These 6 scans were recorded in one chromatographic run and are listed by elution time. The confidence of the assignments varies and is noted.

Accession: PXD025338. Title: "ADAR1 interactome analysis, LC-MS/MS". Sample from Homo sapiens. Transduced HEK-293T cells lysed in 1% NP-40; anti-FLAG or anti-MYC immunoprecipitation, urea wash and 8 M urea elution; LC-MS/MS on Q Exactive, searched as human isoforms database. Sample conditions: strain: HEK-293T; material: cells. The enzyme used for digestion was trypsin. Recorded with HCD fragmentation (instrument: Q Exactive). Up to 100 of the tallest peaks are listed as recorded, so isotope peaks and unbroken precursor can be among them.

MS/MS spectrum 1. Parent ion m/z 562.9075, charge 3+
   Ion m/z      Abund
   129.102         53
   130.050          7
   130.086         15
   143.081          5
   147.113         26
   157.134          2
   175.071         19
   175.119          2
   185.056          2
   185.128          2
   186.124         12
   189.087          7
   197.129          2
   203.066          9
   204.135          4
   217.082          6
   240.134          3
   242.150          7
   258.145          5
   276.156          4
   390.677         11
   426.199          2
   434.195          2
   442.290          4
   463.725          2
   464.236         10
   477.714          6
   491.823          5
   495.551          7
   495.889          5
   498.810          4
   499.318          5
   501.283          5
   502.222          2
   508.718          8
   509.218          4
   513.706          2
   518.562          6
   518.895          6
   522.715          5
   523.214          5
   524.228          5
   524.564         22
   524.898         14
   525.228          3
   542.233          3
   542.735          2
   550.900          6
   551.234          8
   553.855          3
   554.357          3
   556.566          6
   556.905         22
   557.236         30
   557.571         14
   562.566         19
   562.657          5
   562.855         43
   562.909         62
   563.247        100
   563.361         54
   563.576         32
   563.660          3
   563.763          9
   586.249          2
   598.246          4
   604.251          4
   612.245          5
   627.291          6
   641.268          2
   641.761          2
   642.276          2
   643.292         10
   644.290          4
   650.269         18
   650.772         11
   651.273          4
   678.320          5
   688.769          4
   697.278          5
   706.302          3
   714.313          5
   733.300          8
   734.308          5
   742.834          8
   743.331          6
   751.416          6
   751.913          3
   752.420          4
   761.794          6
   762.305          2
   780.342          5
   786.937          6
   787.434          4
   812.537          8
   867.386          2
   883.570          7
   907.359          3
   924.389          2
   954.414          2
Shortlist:
- DSGKSEESSH(+15.99)YSTEK, 45%
- other, 55%
Ions assigned: 129.102 = y1-H2O; 130.086 = y1-NH3; 147.113 = y1; 175.071 = a2; 185.056 = b2-H2O; 186.124 = internal GK; 189.087 = internal ST; 203.066 = b2; 217.082 = internal SE; 258.145 = y2-H2O; 276.156 = y2; 390.677 = y6(2+); 434.195 = y7(2+); 464.236 = y4; 477.714 = y8(2+); 495.551 = y13(3+); 495.889 = y13(3+) isotope; 524.564 = y14(3+); 524.898 = y14(3+) isotope; 525.228 = y14(3+) 2nd isotope; 542.233 = y9(2+); 542.735 = y9(2+) isotope; 556.905 = precursor-H2O(3+); 557.236 = precursor-NH3(3+); 557.571 = precursor-NH3(3+) isotope; 562.909 = precursor(3+); 563.247 = precursor(3+) isotope; 563.576 = precursor(3+) 2nd isotope; 586.249 = b6-H2O; 598.246 = y10-NH3(2+); 604.251 = b6; 612.245 = b11(2+); 627.291 = y5; 641.268 = y11-H2O(2+); 641.761 = y11-NH3(2+); 650.269 = y11(2+); 650.772 = y11(2+) isotope; 651.273 = y11(2+) 2nd isotope; 697.278 = b13-H2O(2+); 714.313 = y12(2+); 733.300 = b7; 734.308 = b7 isotope; 742.834 = y13(2+); 743.331 = y13(2+) isotope; 761.794 = b14-H2O(2+); 762.305 = b14-NH3(2+); 780.342 = y6; 867.386 = y7; 907.359 = b9; 954.414 = y8

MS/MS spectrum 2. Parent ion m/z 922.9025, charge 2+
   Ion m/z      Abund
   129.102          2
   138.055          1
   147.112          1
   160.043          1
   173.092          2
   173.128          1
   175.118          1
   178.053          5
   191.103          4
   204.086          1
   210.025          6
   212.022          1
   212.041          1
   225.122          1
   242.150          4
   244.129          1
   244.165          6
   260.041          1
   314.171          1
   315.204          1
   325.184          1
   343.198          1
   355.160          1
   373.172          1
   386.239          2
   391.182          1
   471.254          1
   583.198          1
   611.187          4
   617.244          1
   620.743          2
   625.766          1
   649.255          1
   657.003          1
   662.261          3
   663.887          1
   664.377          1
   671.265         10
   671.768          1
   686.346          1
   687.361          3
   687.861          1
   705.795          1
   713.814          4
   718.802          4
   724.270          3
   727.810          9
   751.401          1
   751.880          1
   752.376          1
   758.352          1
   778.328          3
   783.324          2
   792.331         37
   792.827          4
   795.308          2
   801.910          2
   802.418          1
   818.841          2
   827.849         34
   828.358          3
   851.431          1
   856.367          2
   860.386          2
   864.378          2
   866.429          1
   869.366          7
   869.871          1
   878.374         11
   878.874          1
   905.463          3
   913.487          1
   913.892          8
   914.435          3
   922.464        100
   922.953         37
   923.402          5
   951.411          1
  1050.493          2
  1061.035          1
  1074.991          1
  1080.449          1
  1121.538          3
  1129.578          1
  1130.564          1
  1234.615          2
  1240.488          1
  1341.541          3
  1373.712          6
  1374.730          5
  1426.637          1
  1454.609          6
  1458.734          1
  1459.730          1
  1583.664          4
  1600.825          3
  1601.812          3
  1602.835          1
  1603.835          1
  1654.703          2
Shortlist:
- C(+39.99)GESGHLAREC(+57.02)TIEATA, 70%
- other, 30%
Ions assigned: 173.092 = y2-H2O; 191.103 = y2; 244.129 = y3-H2O; 314.171 = internal IEA; 373.172 = y4-H2O; 391.182 = y4; 611.187 = b6; 620.743 = b11(2+); 662.261 = b12-H2O(2+); 671.265 = b12(2+); 671.768 = b12(2+) isotope; 686.346 = y12(2+); 718.802 = b13-H2O(2+); 724.270 = b7; 727.810 = b13(2+); 758.352 = y14(2+); 783.324 = b14-H2O(2+); 792.331 = b14(2+); 792.827 = b14(2+) isotope; 795.308 = b8; 818.841 = b15-H2O(2+); 827.849 = b15(2+); 828.358 = b15(2+) isotope; 869.366 = b16-H2O(2+); 869.871 = b16-H2O(2+) isotope; 878.374 = b16(2+); 878.874 = b16(2+) isotope; 913.892 = precursor-H2O(2+); 951.411 = b9; 1050.493 = y9; 1080.449 = b10; 1121.538 = y10; 1234.615 = y11; 1240.488 = b11; 1341.541 = b12; 1454.609 = b13; 1583.664 = b14; 1654.703 = b15

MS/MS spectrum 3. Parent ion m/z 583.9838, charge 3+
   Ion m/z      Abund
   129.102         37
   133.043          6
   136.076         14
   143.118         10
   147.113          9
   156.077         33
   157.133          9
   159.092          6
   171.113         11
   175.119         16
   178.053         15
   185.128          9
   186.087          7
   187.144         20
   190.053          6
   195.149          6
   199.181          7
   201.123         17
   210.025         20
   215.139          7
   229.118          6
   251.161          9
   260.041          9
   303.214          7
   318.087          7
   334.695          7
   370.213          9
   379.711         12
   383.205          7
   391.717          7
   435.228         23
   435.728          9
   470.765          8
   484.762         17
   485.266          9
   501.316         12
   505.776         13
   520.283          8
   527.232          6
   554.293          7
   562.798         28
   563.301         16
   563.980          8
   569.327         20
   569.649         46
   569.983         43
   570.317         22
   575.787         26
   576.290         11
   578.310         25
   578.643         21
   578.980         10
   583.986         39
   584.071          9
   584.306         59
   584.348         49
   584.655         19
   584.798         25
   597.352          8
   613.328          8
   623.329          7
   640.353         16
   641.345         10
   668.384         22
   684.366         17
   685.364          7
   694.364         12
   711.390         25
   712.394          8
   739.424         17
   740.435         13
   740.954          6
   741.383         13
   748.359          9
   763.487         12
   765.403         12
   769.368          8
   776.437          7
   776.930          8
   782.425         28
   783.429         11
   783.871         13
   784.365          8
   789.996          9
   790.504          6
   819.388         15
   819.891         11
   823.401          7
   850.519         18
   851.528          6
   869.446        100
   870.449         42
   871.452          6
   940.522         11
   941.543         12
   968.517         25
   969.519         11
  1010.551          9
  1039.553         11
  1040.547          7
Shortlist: unidentified

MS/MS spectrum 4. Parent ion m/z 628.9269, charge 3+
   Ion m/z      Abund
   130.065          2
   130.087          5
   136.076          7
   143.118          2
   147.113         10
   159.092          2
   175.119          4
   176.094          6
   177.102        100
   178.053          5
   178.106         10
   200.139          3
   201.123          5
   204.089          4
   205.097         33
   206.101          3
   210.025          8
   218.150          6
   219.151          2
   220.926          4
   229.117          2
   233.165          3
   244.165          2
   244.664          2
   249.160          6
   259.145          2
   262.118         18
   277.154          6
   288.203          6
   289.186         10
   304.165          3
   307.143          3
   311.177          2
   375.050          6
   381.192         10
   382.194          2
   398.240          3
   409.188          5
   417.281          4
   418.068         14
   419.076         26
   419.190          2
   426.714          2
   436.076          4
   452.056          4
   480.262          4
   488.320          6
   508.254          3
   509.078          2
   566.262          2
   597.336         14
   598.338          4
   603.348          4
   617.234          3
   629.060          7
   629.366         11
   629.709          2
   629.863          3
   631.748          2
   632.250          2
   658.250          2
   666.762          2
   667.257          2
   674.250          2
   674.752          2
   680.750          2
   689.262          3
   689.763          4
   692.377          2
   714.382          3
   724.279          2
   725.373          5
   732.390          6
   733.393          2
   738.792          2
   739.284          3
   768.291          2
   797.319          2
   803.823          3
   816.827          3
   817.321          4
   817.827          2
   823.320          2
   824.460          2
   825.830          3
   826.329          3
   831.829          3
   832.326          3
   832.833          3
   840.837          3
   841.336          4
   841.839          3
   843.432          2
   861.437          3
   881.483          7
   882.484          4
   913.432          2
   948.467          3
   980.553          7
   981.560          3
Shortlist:
- GFGFVDFNSEEDAKAAK with an iron(III) ion in place of three protons (+52.911 Da) (unlocalised), 90%
Protein's organism: Homo sapiens
Ions assigned: 130.087 = y1-NH3; 147.113 = y1; 177.102 = a2; 178.106 = a2 isotope; 200.139 = y2-H2O; 201.123 = y2-NH3; 205.097 = b2; 206.101 = b2 isotope; 218.150 = y2; 244.664 = y5(2+); 262.118 = b3; 289.186 = y3; 304.165 = internal GFV; 381.192 = a4; 382.194 = a4 isotope; 409.188 = b4; 417.281 = y4; 480.262 = a5; 488.320 = y5; 508.254 = b5; 603.348 = y6; 680.750 = y12-NH3(2+); 689.262 = y12(2+); 689.763 = y12(2+) isotope; 714.382 = y7-H2O; 732.390 = y7; 733.393 = y7 isotope; 738.792 = y13(2+); 803.823 = y14-NH3(2+); 831.829 = y15-H2O(2+); 832.326 = y15-NH3(2+); 832.833 = y15-NH3(2+) isotope; 840.837 = y15(2+); 841.336 = y15(2+) isotope; 841.839 = y15(2+) 2nd isotope; 843.432 = y8-H2O; 861.437 = y8; 948.467 = y9

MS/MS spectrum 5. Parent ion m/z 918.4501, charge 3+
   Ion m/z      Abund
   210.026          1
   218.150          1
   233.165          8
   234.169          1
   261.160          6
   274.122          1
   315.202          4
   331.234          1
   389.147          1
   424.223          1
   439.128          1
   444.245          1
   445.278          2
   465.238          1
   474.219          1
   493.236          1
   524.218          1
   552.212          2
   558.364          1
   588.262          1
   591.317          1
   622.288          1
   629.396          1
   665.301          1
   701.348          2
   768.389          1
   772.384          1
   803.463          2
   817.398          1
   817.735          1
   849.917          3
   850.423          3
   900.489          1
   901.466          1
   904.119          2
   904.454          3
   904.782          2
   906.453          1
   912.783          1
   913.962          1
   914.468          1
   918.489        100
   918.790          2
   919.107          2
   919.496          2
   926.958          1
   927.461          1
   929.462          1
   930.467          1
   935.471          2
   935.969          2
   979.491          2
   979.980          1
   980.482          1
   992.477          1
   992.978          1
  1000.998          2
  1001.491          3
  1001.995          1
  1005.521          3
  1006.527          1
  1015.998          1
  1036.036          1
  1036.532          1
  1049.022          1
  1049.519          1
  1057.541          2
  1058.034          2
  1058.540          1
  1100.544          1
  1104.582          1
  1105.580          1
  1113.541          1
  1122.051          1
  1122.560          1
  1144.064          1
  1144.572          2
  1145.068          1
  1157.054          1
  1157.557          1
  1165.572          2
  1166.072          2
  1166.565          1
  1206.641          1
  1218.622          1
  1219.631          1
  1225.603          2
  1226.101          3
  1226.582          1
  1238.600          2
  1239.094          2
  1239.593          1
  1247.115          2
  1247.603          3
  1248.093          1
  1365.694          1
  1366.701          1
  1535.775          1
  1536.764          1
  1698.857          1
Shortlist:
- FLYSELMK(+43.01)YNSQTAKDSIFEPAK, 90%
Monoisotopic mass: 2752.3418 Da; Protein's organism: Homo sapiens; Stretches of unproven order: F1-L2, N10-Q12, A14-K15, D16-I18, A22-K23
Ions assigned: 218.150 = y2; 233.165 = a2; 234.169 = a2 isotope; 261.160 = b2; 315.202 = y3; 424.223 = b3; 444.245 = y4; 493.236 = b4-H2O; 591.317 = y5; 622.288 = b5-H2O; 768.389 = y14(2+); 849.917 = y15(2+); 850.423 = y15(2+) isotope; 906.453 = y8; 912.783 = precursor-NH3(3+); 926.958 = y16-NH3(2+); 927.461 = y16-NH3(2+) isotope; 935.471 = y16(2+); 935.969 = y16(2+) isotope; 992.477 = y17-NH3(2+); 992.978 = y17-NH3(2+) isotope; 1000.998 = y17(2+); 1001.491 = y17(2+) isotope; 1001.995 = y17(2+) 2nd isotope; 1049.022 = y18-NH3(2+); 1049.519 = y18-NH3(2+) isotope; 1057.541 = y18(2+); 1058.034 = y18(2+) isotope; 1058.540 = y18(2+) 2nd isotope; 1105.580 = y10; 1113.541 = y19-NH3(2+); 1122.051 = y19(2+); 1122.560 = y19(2+) isotope; 1157.054 = y20-NH3(2+); 1157.557 = y20-NH3(2+) isotope; 1165.572 = y20(2+); 1166.072 = y20(2+) isotope; 1166.565 = y20(2+) 2nd isotope; 1206.641 = y11; 1238.600 = y21-NH3(2+); 1239.094 = y21-NH3(2+) isotope; 1239.593 = y21-NH3(2+) 2nd isotope; 1247.115 = y21(2+); 1535.775 = y14; 1698.857 = y15

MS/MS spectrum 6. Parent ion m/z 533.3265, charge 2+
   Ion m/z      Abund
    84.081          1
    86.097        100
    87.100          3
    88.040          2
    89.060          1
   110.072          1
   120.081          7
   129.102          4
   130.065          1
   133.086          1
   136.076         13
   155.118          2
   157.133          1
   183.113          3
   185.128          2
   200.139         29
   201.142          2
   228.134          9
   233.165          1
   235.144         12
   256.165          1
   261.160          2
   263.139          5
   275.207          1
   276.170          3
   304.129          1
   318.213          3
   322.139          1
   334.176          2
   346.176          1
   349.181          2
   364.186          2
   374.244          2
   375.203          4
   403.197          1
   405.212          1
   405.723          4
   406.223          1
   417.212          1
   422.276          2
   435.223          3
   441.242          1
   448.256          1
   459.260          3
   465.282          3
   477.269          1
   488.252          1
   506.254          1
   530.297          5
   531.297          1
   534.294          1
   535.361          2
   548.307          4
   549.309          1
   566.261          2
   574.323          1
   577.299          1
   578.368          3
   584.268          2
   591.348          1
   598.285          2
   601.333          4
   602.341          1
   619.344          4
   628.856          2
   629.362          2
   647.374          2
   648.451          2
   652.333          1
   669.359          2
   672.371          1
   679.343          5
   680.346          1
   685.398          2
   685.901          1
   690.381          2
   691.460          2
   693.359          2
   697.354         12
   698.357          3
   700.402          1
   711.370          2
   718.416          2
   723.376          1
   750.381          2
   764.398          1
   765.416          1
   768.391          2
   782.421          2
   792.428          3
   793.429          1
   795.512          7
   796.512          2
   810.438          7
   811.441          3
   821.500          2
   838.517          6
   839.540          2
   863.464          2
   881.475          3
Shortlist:
- NIFLLFK(+43.01)K, 55%
- other, 45%
Ions assigned: 84.081 = immonium K-NH3; 86.097 = immonium L/I; 87.100 = immonium L/I isotope; 120.081 = immonium F; 129.102 = y1-H2O; 200.139 = a2; 201.142 = a2 isotope; 228.134 = b2; 233.165 = internal IF-CO; 261.160 = internal IF; 318.213 = y2; 374.244 = internal IFL; 375.203 = b3; 448.256 = y3-NH3; 465.282 = y3; 578.368 = y4; 691.460 = y5; 821.500 = y6-NH3; 838.517 = y6